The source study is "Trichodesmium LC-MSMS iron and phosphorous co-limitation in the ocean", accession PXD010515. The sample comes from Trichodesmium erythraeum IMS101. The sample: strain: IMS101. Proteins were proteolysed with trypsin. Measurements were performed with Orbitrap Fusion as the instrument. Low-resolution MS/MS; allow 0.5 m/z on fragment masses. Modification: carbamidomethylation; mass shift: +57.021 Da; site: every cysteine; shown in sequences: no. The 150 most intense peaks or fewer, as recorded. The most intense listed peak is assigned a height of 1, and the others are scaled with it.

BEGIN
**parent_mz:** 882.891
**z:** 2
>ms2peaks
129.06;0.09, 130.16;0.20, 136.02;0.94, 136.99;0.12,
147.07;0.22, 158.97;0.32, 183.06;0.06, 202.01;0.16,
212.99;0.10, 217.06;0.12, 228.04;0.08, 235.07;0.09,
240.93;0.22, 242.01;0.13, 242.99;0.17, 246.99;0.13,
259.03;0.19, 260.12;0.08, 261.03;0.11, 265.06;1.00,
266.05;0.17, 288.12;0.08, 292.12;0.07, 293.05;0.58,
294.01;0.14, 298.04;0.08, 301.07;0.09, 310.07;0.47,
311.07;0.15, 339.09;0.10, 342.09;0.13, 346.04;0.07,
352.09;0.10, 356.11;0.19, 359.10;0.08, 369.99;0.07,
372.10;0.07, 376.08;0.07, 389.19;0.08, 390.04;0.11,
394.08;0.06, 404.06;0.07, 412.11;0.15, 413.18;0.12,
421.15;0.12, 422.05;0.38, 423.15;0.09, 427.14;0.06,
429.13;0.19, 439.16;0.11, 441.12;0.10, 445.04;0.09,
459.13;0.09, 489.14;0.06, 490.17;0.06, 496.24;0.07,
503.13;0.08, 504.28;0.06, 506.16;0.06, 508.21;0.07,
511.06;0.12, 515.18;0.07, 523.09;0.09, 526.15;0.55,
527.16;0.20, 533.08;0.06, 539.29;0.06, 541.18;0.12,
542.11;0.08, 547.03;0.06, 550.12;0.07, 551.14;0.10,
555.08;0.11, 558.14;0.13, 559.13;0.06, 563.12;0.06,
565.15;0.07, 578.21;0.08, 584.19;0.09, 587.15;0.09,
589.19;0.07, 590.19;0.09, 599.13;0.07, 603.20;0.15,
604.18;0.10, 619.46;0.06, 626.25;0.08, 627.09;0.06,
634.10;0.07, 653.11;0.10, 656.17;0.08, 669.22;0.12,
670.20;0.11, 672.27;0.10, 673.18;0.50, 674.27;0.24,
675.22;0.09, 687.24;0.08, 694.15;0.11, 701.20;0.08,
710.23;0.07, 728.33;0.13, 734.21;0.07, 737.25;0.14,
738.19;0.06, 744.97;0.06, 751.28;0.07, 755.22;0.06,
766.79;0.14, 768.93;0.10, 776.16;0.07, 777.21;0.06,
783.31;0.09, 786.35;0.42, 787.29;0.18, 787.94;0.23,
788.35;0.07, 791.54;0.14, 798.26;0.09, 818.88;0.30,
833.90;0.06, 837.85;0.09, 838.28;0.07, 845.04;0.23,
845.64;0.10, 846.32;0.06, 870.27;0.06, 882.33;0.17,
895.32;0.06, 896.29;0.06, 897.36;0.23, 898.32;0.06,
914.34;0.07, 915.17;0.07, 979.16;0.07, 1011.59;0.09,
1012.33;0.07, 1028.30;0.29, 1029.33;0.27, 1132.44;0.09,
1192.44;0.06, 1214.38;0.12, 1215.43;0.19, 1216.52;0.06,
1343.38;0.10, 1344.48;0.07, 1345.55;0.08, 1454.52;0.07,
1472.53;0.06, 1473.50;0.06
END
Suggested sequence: YEEEWNQLFSEYK [0.99]
Mods: none
Formula: C82H109N17O27
Calculated mass: 1763.7679 Da
Explained intensity: 37%
Bonds covered: 11 of 12
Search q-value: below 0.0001
Species: Trichodesmium erythraeum
Observed mass: 1763.767 Da
Order taken from the database: Y1-E2
Labelled peaks: 129.06 y1-H2O; 147.07 y1; 158.97 imm(W); 265.06 a2; 292.12 y2-H2O; 293.05 b2; 310.07 y2; 394.08 a3; 404.06 b3-H2O; 421.15 y3-H2O; 422.05 b3; 423.15 b3 isotope; 439.16 y3; 508.21 y4-H2O; 523.09 a4; 526.15 y4; 527.16 y4 isotope; 533.08 b4-H2O; 551.14 b4; 656.17 y5-NH3; 672.27 y10(2+); 673.18 y5; 674.27 y5 isotope; 737.25 b5; 738.19 b5 isotope; 786.35 y6; 787.29 y6 isotope; 897.36 y7-NH3; 898.32 y7-NH3 isotope; 914.34 y7; 979.16 b7; 1028.30 y8; 1214.38 y9; 1454.52 y11-H2O; 1472.53 y11; 1473.50 y11 isotope